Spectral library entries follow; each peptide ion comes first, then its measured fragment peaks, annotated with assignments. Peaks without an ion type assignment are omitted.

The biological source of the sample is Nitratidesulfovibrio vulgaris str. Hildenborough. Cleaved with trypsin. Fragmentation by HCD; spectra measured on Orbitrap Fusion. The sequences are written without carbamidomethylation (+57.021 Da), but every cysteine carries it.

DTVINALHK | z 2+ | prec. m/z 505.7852
129.10 -- 10 <y1-H2O>
147.11 -- 12 <y1>
173.13 -- 8 <internal-TV-CO>
189.09 -- 52 <a2>
199.07 -- 36 <b2-H2O>
201.12 -- 29 <internal-TV>
217.08 -- 46 <b2>
266.16 -- 32 <y2-H2O>
284.17 -- 53 <y2>
298.14 -- 62 <b3-H2O>
299.17 -- 14 <internal-INA>
316.15 -- 10 <b3>
397.75 -- 15 <y7++>
582.34 -- 79 <y5>
695.42 -- 100 <y6>
794.49 -- 55 <y7>
Conf.: confident